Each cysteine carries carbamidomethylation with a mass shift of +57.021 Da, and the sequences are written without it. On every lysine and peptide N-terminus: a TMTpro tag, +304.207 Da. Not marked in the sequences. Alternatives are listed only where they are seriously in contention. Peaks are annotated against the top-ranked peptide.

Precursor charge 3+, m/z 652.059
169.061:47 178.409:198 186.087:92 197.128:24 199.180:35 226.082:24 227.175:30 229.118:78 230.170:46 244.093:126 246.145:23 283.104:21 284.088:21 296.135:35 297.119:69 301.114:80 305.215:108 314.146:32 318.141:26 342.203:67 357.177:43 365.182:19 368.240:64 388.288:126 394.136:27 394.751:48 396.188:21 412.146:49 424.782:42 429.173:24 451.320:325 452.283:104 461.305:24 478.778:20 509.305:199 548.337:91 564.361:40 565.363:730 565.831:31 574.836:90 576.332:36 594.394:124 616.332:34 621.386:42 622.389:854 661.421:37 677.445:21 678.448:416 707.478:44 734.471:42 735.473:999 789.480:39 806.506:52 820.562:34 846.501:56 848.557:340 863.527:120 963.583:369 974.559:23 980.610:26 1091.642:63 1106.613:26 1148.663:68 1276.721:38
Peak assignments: y1 +K = 451.32, y2 +N = 565.36, y3 +L = 678.45, y4 +Q = 806.51, y5 +G = 863.53, y7 +DQ = 1106.61, b1 +F = 452.28, b2 +G = 509.31, b3 +I = 622.39, b4 +L = 735.47, b5 +L = 848.56, b6 +D = 963.58, b7 +Q = 1091.64, b8 +G = 1148.66, b9 +Q = 1276.72, y2-NH3 = 548.34, y3-NH3 = 661.42, y4-NH3 = 789.48, y5-NH3 = 846.50, y6-NH3 = 974.56, a3 = 594.39, a4 = 707.48, a5 = 820.56, internal QG = 186.09, internal IL-CO = 199.18, internal IL = 227.18, internal LD = 229.12, internal DQ = 244.09, internal DQG = 301.11, internal QGQ = 314.15, internal LLD = 342.20, internal LDQ = 357.18, internal DQGQ = 429.17, intact tag = 305.22
Putative peptide: FGILLDQGQLNK, secure
Chemical formula: C77[13C]14H150N18[15N]4O24
Calculated mass: 1953.1544 Da
Intensity explained: 81%
Cleavages seen: 11 of 11
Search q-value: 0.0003
Precursor neutral mass: 1953.155 Da

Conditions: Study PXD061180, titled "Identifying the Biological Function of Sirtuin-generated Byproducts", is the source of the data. Biological source: Homo sapiens. Sample conditions: strain: HCT116; material: cell lysate; extract: soluble fraction after 48-58 °C heat gradient; multiplexed treatments: water control, O-acetyl-ADP-ribose, ADP-ribose, nicotinamide, NAD, AMP (1 mM each). The proteins had been digested by trypsin. Spectra were recorded on Orbitrap Fusion Lumos using HCD fragmentation.